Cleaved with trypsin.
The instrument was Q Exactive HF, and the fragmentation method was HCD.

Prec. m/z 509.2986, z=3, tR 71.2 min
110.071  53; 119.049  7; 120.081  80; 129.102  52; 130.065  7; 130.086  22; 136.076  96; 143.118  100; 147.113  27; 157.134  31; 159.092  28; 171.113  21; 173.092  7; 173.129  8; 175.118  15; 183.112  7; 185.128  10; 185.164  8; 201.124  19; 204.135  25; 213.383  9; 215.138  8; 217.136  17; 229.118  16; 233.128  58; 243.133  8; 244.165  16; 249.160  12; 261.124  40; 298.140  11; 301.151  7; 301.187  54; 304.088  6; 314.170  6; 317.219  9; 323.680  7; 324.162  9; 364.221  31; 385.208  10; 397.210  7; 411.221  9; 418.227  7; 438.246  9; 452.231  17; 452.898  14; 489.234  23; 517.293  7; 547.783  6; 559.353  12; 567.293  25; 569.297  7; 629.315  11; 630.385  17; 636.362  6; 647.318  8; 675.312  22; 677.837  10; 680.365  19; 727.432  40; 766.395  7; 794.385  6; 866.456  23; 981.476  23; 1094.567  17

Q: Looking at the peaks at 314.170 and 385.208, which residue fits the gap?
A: The step is 71.038; alanine (A) has residue mass 71.037 and matches it.

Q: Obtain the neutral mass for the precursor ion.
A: The expression (m/z − 1.00728) × 3 evaluates to 1524.874 Da.

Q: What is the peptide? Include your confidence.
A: ALEALTTVPAEILGK
Confidence in the match: confident, 99%

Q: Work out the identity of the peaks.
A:
  147.113 y1+
  204.135 y2+
  317.219 y3+
  630.385 y6+
  727.432 y7+
  364.221 y7++
  185.128 b2+
  314.170 b3+
  385.208 b4+
  129.102 y1-H2O+
  130.086 y1-NH3+
  157.134 a2+
Further peaks fit a co-eluting peptide: GIPYLDWIEHPGK (3+, m/z 508.93): b2+ 171.113, y3+ 301.187, y4+ 438.246, y5+ 567.293, y7+ 866.456, y8+ 981.476, y9+ 1094.567